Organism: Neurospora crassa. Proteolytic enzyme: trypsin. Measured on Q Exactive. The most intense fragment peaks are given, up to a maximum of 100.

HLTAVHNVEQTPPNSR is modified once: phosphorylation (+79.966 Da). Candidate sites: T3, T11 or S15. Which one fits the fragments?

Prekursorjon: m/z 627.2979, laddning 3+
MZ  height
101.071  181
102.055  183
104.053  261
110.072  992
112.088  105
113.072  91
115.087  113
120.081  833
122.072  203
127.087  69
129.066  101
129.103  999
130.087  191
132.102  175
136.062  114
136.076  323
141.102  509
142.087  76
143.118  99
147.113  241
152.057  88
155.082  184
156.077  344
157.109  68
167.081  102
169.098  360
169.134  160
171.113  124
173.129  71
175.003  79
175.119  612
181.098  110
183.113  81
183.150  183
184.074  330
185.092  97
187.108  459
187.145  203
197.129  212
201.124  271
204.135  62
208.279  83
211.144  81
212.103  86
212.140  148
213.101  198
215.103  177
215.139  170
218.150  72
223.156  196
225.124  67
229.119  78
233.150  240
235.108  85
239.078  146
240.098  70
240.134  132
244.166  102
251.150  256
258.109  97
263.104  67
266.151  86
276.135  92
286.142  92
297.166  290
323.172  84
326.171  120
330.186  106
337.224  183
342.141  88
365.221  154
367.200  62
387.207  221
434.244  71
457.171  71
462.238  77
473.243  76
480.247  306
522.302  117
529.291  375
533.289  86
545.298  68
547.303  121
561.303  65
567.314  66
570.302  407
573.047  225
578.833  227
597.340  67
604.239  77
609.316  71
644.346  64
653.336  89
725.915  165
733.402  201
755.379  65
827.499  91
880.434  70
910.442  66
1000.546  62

Site = T11; peptide = HLTAVHNVEQT[+79.9663]PPNSR. Ion(s) y4 at 473.243 and y5 at 570.302: match for T11, no match for S15. The modification must be on T11, not on T3, to fit b6^2 at 330.186, b7^2 at 387.207 and b5 at 522.302.

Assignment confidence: confident
Labelled peaks: 110.072 [immonium H] | 175.119 [y1] | 570.302 [y5] | 251.150 [b2] | 387.207 [b7^2] | 223.156 [a2] | 102.055 [immonium E] | 101.071 [immonium Q] | 522.302 [b5] | 330.186 [b6^2] | 112.088 [immonium R-NH3] | 653.336 [y6-H3PO4] | 473.243 [y4] | 157.109 [y1-H2O] | 910.442 [y8-H3PO4]